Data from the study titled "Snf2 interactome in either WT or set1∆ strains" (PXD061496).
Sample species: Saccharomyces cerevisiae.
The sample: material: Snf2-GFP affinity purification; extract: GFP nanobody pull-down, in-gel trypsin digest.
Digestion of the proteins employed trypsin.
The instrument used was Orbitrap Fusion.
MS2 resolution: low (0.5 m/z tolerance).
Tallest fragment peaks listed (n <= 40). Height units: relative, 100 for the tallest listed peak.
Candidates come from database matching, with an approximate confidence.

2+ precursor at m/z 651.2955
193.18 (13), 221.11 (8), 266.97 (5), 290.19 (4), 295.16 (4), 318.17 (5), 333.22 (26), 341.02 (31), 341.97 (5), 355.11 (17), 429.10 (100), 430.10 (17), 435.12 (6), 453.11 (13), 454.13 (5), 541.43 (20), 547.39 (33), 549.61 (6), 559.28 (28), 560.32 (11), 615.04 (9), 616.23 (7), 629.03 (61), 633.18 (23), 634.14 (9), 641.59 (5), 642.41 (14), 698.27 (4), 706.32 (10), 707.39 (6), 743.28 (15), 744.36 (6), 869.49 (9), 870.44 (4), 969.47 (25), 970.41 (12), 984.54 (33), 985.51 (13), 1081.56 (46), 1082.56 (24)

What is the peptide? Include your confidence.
{"[Carbamidomethyl]-YPDYFPEWK": "good, 85%", "something else": "speculative, 15%"}

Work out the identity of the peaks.
a1 193.18 | b1 221.11 | a2 290.19 | b2 318.17 | y2 333.22 | y6^2 435.12 | y8^2 541.43 | y4 559.28 | y4 iso1 560.32 | prec-H2O^2 642.41 | y5 706.32 | b5 743.28 | b5 iso1 744.36 | y6 869.49 | y6 iso1 870.44 | b7 969.47 | b7 iso1 970.41 | y7 984.54 | y7 iso1 985.51 | y8 1081.56 | y8 iso1 1082.56